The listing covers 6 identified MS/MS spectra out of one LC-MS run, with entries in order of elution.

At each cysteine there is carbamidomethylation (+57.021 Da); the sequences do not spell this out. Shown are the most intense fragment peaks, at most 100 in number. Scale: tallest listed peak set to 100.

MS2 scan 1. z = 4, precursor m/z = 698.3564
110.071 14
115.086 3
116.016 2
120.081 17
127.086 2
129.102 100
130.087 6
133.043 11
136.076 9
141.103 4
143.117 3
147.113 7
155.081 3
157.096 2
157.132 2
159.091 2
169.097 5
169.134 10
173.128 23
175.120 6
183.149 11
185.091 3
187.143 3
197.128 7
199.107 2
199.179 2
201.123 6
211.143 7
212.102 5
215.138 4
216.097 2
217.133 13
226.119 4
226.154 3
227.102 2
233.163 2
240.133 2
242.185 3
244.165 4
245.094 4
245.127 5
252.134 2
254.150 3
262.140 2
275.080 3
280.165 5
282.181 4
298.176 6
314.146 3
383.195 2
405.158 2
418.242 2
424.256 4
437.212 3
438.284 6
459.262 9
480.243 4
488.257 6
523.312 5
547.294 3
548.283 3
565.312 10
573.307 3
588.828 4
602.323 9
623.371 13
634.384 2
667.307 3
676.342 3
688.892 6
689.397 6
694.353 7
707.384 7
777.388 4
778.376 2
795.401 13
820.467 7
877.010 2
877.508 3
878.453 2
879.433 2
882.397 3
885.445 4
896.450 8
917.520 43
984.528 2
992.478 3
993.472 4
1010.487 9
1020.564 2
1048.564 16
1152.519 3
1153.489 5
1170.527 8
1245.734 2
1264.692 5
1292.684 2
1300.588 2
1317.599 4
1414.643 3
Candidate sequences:
- SLKPLARPPGLDMPFCNTTEFRDK (confidence 0.98)
Modifications: only the fixed ones
Explained peaks: 147.113 is y1; 262.140 is y2; 418.242 is y3; 565.312 is y4; 694.353 is y5; 795.401 is y6; 896.450 is y7; 1010.487 is y8; 1170.527 is y9; 1317.599 is y10; 1414.643 is y11; 201.123 is b2; 1245.734 is b12; 623.371 is b12 2+; 688.892 is b13 2+; 129.102 is y1-H2O; 130.087 is y1-NH3; 547.294 is y4-H2O; 548.283 is y4-NH3; 676.342 is y5-H2O; 777.388 is y6-H2O; 778.376 is y6-NH3; 879.433 is y7-NH3; 992.478 is y8-H2O; 993.472 is y8-NH3; 1152.519 is y9-H2O; 1153.489 is y9-NH3; 173.128 is a2; 252.134 is int. PPG; 282.181 is int. PLA; 383.195 is int. PGLD; 405.158 is int. PFC; 438.284 is int. PLAR; 480.243 is int. PPGLD; 120.081 is immonium F; 133.043 is immonium C(cam); 689.397 is b13 2+ 13C

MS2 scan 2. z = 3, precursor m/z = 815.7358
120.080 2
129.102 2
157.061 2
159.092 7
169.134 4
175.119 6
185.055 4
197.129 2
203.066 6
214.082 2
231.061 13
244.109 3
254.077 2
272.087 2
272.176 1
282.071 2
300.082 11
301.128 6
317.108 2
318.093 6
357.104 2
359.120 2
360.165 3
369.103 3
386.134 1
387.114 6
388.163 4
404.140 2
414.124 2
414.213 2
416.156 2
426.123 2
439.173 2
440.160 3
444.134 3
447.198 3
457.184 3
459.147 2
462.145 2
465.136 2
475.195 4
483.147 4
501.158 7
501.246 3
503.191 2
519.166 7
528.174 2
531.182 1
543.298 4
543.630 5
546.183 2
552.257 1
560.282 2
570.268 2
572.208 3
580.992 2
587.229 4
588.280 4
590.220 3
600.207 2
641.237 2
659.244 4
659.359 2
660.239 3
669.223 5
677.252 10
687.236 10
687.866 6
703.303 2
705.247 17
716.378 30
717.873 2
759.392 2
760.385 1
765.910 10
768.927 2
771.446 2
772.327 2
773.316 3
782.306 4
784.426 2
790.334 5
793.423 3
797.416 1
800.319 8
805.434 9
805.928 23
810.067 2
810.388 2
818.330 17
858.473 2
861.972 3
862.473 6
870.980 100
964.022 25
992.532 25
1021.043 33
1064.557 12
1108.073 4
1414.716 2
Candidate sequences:
- DDSSGGWLPVGGGGLSQVSVCRVR (confidence 0.99)
Modifications: only the fixed ones
Explained peaks: 175.119 is y1; 659.359 is y12 2+; 687.866 is y13 2+; 716.378 is y14 2+; 765.910 is y15 2+; 870.980 is y17 2+; 964.022 is y18 2+; 992.532 is y19 2+; 1021.043 is y20 2+; 1064.557 is y21 2+; 1108.073 is y22 2+; 231.061 is b2; 318.093 is b3; 462.145 is b5; 519.166 is b6; 705.247 is b7; 818.330 is b8; 759.392 is y6-NH3; 1414.716 is y14-NH3; 805.434 is y16-H2O 2+; 805.928 is y16-NH3 2+; 861.972 is y17-H2O 2+; 862.473 is y17-NH3 2+; 300.082 is b3-H2O; 387.114 is b4-H2O; 444.134 is b5-H2O; 501.158 is b6-H2O; 687.236 is b7-H2O; 800.319 is b8-H2O; 203.066 is a2; 677.252 is a7; 790.334 is a8; 810.067 is p-NH3 3+; 169.134 is int. PV-CO; 197.129 is int. PV; 244.109 is int. GW; 301.128 is int. GGW; 388.163 is int. SGGW; 414.213 is int. GGWL; 159.092 is immonium W

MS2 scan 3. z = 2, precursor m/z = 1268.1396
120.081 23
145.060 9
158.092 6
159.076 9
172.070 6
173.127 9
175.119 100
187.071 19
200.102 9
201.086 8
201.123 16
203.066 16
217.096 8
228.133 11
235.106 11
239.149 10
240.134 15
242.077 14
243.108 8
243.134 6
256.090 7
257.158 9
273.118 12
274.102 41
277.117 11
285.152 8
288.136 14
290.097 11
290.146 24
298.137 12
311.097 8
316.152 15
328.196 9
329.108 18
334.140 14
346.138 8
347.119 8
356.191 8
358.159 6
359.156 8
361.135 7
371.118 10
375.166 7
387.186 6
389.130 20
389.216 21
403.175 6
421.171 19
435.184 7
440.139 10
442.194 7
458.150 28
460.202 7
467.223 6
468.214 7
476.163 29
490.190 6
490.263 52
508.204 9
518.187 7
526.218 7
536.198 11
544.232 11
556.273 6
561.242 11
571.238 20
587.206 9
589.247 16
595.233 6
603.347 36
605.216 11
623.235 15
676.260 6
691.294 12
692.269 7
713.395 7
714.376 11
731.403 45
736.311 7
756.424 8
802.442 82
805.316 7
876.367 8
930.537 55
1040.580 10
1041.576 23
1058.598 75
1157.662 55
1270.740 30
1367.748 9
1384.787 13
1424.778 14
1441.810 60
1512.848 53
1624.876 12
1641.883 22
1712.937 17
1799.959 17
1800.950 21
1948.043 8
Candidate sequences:
- LSDSGEFSAEAGNLVQKAQLTVDR (confidence 0.99)
Modifications: none
Explained peaks: 175.119 is y1; 290.146 is y2; 389.216 is y3; 490.263 is y4; 603.347 is y5; 731.403 is y6; 802.442 is y7; 930.537 is y8; 1058.598 is y9; 1157.662 is y10; 1270.740 is y11; 1384.787 is y12; 1441.810 is y13; 1512.848 is y14; 1641.883 is y15; 1712.937 is y16; 1799.959 is y17; 201.123 is b2; 316.152 is b3; 403.175 is b4; 460.202 is b5; 589.247 is b6; 736.311 is b7; 158.092 is y1-NH3; 273.118 is y2-NH3; 713.395 is y6-H2O; 714.376 is y6-NH3; 1040.580 is y9-H2O; 1041.576 is y9-NH3; 1367.748 is y12-NH3; 1424.778 is y13-NH3; 1624.876 is y15-NH3; 298.137 is b3-H2O; 442.194 is b5-H2O; 571.238 is b6-H2O; 876.367 is b9-H2O; 173.127 is a2; 145.060 is int. SG; 159.076 is int. SA; 172.070 is int. GN; 187.071 is int. GE; 200.102 is int. AQ; 201.086 is int. AE; 203.066 is int. SD; 217.096 is int. FS-H2O; 228.133 is int. NL; 235.106 is int. FS; 243.108 is int. AGN; 256.090 is int. SGE-H2O; 257.158 is int. QK; 274.102 is int. SGE; 277.117 is int. EF; 290.097 is int. SDS; 328.196 is int. QKA; 334.140 is int. GEF; 347.119 is int. SDSG; 356.191 is int. AGNL; 359.156 is int. SAEA; 389.130 is int. DSGE; 421.171 is int. SGEF; 435.184 is int. EFSA; 120.081 is immonium F; 1800.950 is y17 13C

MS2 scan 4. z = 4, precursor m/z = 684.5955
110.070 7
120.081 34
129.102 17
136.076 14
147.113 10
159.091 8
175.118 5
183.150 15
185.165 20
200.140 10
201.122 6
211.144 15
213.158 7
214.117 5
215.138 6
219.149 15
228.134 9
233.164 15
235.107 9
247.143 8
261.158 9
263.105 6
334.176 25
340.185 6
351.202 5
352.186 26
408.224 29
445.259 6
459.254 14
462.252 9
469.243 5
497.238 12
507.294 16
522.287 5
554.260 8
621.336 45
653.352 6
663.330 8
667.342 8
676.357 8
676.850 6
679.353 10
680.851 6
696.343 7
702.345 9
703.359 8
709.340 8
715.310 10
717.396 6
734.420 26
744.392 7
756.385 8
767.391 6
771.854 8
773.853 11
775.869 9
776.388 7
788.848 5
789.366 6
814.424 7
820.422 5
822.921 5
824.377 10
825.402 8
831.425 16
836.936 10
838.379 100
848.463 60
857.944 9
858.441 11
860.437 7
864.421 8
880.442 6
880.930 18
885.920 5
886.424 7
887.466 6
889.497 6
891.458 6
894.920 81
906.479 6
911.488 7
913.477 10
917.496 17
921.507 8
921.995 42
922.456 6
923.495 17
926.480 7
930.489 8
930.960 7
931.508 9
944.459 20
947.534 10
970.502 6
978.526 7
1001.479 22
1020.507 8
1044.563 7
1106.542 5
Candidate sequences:
- VFGEFFHRPGQDEELVNLNVGGFK (confidence 0.99)
Modifications: none
Explained peaks: 147.113 is y1; 351.202 is y3; 408.224 is y4; 507.294 is y5; 621.336 is y6; 734.420 is y7; 848.463 is y8; 947.534 is y9; 858.441 is y16 2+; 247.143 is b2; 1020.507 is b8; 709.340 is b12 2+; 773.853 is b13 2+; 838.379 is b14 2+; 894.920 is b15 2+; 944.459 is b16 2+; 1001.479 is b17 2+; 129.102 is y1-H2O; 334.176 is y3-NH3; 717.396 is y7-NH3; 885.920 is b15-H2O 2+; 219.149 is a2; 200.140 is int. NL-CO; 214.117 is int. VN; 228.134 is int. NL; 110.070 is immonium H; 120.081 is immonium F; 886.424 is b15-H2O 2+ 13C

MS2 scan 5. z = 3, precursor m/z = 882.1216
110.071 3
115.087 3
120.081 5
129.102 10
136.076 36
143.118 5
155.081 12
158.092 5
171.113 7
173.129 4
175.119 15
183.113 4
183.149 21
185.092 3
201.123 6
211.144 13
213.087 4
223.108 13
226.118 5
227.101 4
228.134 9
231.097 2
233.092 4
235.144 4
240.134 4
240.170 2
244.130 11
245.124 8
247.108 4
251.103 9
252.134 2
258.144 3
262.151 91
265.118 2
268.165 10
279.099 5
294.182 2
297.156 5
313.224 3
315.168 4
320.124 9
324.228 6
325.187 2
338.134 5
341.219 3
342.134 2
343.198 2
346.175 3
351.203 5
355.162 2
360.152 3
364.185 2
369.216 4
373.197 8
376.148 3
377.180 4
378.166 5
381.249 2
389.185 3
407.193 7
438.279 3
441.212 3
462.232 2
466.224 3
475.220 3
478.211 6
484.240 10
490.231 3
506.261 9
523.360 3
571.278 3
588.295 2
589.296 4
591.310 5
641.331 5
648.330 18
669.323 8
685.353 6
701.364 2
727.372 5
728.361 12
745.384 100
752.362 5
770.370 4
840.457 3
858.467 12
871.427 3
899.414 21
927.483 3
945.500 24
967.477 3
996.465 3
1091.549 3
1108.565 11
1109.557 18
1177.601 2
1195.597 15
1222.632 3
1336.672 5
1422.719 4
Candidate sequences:
- KDYVYTEPILGGLSYSLPGLTDSR (confidence 0.99)
Modifications: none
Explained peaks: 175.119 is y1; 262.151 is y2; 377.180 is y3; 591.310 is y5; 648.330 is y6; 745.384 is y7; 373.197 is y7 2+; 858.467 is y8; 945.500 is y9; 1108.565 is y10; 1195.597 is y11; 1422.719 is y14; 244.130 is b2; 407.193 is b3; 506.261 is b4; 669.323 is b5; 770.370 is b6; 899.414 is b7; 996.465 is b8; 1109.557 is b9; 1222.632 is b10; 1336.672 is b12; 158.092 is y1-NH3; 245.124 is y2-NH3; 360.152 is y3-NH3; 727.372 is y7-H2O; 728.361 is y7-NH3; 840.457 is y8-H2O; 927.483 is y9-H2O; 589.296 is y11-H2O 2+; 226.118 is b2-H2O; 227.101 is b2-NH3; 389.185 is b3-H2O; 752.362 is b6-H2O; 1091.549 is b9-H2O; 641.331 is a5; 143.118 is int. LG-CO; 155.081 is int. PG; 171.113 is int. LG; 173.129 is int. LS-CO; 183.113 is int. LS-H2O; 183.149 is int. PI-CO; 201.123 is int. LS; 211.144 is int. PI; 213.087 is int. TE-H2O; 223.108 is int. SY-CO; 228.134 is int. LGG; 231.097 is int. TE; 233.092 is int. SY-H2O; 240.134 is int. GLS-H2O; 247.108 is int. YT-H2O; 251.103 is int. SY; 258.144 is int. GLS; 265.118 is int. YT; 268.165 is int. LPG; 279.099 is int. DY; 315.168 is int. GGLS; 320.124 is int. SYS-H2O; 324.228 is int. PIL; 338.134 is int. SYS; 341.219 is int. ILGG; 346.175 is int. VYT-H2O; 364.185 is int. VYT; 369.216 is int. PGLT; 378.166 is int. DYV; 381.249 is int. PILG; 484.240 is int. PGLTD; 136.076 is immonium Y

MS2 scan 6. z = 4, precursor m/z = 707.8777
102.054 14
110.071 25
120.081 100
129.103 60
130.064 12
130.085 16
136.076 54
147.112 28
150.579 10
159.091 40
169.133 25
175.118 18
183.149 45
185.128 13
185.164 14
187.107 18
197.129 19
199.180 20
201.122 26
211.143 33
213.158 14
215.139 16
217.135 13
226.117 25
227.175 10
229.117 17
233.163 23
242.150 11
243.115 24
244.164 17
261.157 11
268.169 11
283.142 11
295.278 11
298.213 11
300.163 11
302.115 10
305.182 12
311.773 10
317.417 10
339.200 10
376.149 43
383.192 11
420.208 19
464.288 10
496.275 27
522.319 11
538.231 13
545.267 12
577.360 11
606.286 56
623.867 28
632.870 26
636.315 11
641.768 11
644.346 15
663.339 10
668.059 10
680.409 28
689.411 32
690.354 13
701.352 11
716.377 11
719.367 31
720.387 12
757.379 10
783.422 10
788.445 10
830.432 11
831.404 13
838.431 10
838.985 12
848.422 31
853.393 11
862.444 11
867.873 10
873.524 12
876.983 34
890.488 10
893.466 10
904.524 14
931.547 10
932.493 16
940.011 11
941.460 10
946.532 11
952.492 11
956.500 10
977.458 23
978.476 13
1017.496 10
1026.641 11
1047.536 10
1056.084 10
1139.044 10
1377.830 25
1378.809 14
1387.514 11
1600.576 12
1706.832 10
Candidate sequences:
- PQLKLLLSHFSIPYDVEELWDSAK (confidence 0.99)
Modifications: none
Explained peaks: 147.112 is y1; 305.182 is y3; 420.208 is y4; 606.286 is y5; 719.367 is y6; 977.458 is y8; 226.117 is b2; 339.200 is b3; 632.870 is b11 2+; 1377.830 is b12; 689.411 is b12 2+; 876.983 is b15 2+; 129.103 is y1-H2O; 130.085 is y1-NH3; 201.122 is y2-NH3; 701.352 is y6-H2O; 623.867 is b11-H2O 2+; 680.409 is b12-H2O 2+; 376.149 is int. PYD; 102.054 is immonium E; 110.071 is immonium H; 120.081 is immonium F; 136.076 is immonium Y; 159.091 is immonium W

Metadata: Recorded for this sample: run type: standard. The fragmentation method was HCD. Material: synthetic peptides.